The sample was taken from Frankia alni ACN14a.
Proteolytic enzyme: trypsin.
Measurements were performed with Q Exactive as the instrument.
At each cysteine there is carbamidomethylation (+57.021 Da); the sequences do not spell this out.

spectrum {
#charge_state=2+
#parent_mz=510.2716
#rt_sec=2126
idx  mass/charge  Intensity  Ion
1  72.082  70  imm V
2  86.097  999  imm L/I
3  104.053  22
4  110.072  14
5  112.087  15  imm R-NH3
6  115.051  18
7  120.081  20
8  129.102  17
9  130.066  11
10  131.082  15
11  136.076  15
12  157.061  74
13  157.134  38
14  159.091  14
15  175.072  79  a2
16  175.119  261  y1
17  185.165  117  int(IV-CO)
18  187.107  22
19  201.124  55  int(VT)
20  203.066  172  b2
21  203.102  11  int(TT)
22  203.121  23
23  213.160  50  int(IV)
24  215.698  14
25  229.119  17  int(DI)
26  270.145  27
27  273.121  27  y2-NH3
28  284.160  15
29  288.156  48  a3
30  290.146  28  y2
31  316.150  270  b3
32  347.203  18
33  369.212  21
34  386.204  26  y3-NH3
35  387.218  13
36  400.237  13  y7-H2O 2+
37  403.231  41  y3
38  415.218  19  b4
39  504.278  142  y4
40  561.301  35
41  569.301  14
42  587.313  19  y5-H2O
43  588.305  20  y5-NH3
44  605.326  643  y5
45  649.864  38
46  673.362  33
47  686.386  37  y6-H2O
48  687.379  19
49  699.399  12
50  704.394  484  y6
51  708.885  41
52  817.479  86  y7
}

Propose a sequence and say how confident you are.
SDIVTTLDR (firm, 99%)

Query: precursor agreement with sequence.
The m/z calculates to 510.2720, so the error is -0.8 ppm.

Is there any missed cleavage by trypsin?
The peptide contains none.